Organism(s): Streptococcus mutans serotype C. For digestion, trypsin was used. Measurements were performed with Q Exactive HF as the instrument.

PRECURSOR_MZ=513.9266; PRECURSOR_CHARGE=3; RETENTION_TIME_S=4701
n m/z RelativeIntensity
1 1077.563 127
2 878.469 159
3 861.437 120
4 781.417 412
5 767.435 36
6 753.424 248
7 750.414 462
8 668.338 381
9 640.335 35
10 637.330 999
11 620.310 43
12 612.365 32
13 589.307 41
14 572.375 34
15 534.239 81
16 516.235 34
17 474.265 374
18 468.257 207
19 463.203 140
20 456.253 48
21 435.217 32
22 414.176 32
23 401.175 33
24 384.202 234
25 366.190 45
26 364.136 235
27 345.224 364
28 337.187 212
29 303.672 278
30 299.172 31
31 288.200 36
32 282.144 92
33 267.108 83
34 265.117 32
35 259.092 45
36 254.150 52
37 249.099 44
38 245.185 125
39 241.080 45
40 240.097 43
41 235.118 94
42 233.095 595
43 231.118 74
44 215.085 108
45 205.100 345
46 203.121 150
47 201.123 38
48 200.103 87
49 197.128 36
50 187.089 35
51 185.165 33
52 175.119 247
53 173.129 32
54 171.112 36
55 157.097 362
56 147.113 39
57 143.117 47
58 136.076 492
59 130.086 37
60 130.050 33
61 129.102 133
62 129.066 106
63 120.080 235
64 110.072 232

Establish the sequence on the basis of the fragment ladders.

With a charge of 3+, the precursor at m/z 513.9266 amounts to 1538.758 Da as a neutral molecule.

y series (read from the C-terminus; start 19.018, water plus a proton):
y1 175.119: +156.101 = R
y2 288.200: +113.081 = L/I
y3 345.224: +57.024 = G
y4 474.265: +129.041 = E
y5 637.330: +163.065 = Y
y6 750.414: +113.084 = L/I
y7 878.469: +128.055 = Q
y9 1077.563: +199.094 = possibly A + Q (order not shown)
Whole peptide (MH+) minus the last y ion: 462.20 = residues not identified by this step

b fragments, read from the N-terminus, starting with one proton (1.007):
b2 233.095: +232.088 = possibly M + T (order not shown)
b3 364.136: +131.041 = M
b4 463.203: +99.067 = V
b5 534.239: +71.036 = A

Between the cleavages of b 534.239 and y 878.469, by the precursor mass: 128.06 = Q

That gives (232.088 Da)MVAQQLYEGLR; these steps do not settle the rest. Each L may be isoleucine.

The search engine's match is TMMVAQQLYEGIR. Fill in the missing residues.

232.088 Da is TM, whose residues add up to 232.088.
Peptide mass: 1538.759 Da (calculated).

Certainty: almost certain
Assigned peaks: {"136.076": "Y immonium", "143.117": "internal VA-CO", "171.112": "internal VA", "175.119": "y1", "200.103": "internal AQ", "205.100": "a2", "215.085": "b2-H2O", "233.095": "b2", "288.200": "y2", "299.172": "internal VAQ", "345.224": "y3", "364.136": "b3", "456.253": "y4-H2O", "463.203": "b4", "474.265": "y4", "516.235": "b5-H2O", "534.239": "b5", "637.330": "y5", "750.414": "y6", "861.437": "y7-NH3", "878.469": "y7", "1077.563": "y9"}